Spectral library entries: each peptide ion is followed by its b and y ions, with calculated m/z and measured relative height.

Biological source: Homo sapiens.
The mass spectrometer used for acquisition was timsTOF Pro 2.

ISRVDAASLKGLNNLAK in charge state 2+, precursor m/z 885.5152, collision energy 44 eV
456.293	45	b4
559.320	70	y5
571.320	54	b5
713.394	95	b7
729.425	96	y7
800.426	77	b8
857.520	79	y8
913.510	100	b9
1041.605	43	b10
1057.636	48	y10
1098.627	93	b11

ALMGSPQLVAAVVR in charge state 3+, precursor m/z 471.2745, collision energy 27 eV
373.256	55	y3
444.293	93	y4
460.222	22	b5
476.801	79	y9 2+
515.330	77	y5
520.317	72	y10 2+
557.275	33	b6
614.398	100	y6
685.334	38	b7
727.482	57	y7
798.418	35	b8
855.541	48	y8
897.486	55	b9
952.594	7	y9
968.523	19	b10
1096.647	45	y11

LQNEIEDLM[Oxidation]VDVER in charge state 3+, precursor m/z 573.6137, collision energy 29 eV
304.162	43	y2
403.230	39	y3
439.226	40	y7 2+
485.235	17	b4
518.257	79	y4
598.320	16	b5
617.325	46	y5
682.324	24	y11 2+
727.362	15	b6
764.361	17	y6
842.389	100	b7
955.473	48	b8
992.472	35	y8
1121.514	33	y9

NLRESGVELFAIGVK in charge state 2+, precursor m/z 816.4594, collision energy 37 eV
246.181	64	y2
303.203	69	y3
416.287	54	y4
487.324	64	y5
600.310	100	b5
885.442	40	b8
998.527	56	b9
1145.595	32	b10
1216.632	48	b11
1248.683	77	y12
1386.738	40	b13
1485.806	68	b14

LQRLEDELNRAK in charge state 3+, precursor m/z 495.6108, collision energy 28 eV
244.651	49	y4 2+
301.193	55	y5 2+
365.714	64	y6 2+
374.251	32	y3
378.206	55	b6 2+
423.227	47	y7 2+
488.294	49	y4
499.269	45	b8 2+
511.335	34	b4
601.378	55	y5
622.341	32	y10 2+
640.378	40	b5
686.371	100	y11 2+
730.421	68	y6
755.405	32	b6
845.448	37	y7
884.447	22	b7
974.490	12	y8
997.531	62	b8
1087.574	25	y9

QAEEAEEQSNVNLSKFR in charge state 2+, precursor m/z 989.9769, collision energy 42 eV
529.225	90	b5
658.268	63	b6
764.441	63	y6
863.510	60	y7
915.369	100	b8
977.553	67	y8
1192.643	66	y10
1442.639	61	b13

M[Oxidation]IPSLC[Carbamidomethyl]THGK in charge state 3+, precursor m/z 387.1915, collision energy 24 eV
261.127	43	b2
341.193	41	y3
358.181	23	y6 2+
442.241	37	y4
450.224	59	y8 2+
602.271	57	y5
715.356	37	y6
802.388	100	y7
899.440	36	y8

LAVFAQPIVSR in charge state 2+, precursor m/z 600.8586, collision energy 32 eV
361.219	28	y3
431.265	7	b4
502.302	33	b5
571.356	100	y5
630.361	29	b6
699.415	65	y6
770.452	95	y7
840.498	25	b8
917.520	24	y8
1016.589	54	y9
1087.626	22	y10

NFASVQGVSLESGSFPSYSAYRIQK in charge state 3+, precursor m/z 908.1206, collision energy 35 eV
333.156	49	b3
544.357	10	y4
606.822	65	y10 2+
704.336	39	b7
860.420	100	y15 2+
1038.523	78	y19 2+
1102.553	36	y20 2+
1152.087	40	y21 2+
1195.603	58	y22 2+
1231.122	46	y23 2+

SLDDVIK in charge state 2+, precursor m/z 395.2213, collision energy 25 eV
260.197	51	y2
359.265	57	y3
431.177	98	b4
474.292	60	y4
530.246	100	b5
589.319	95	y5
702.403	55	y6

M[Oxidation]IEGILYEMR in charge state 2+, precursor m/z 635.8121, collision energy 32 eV
306.159	46	y2
390.169	96	b3
447.191	44	b4
560.275	50	b5
598.265	61	y4
711.349	62	y5
824.433	43	y6
881.455	100	y7
1010.498	91	y8
1123.582	24	y9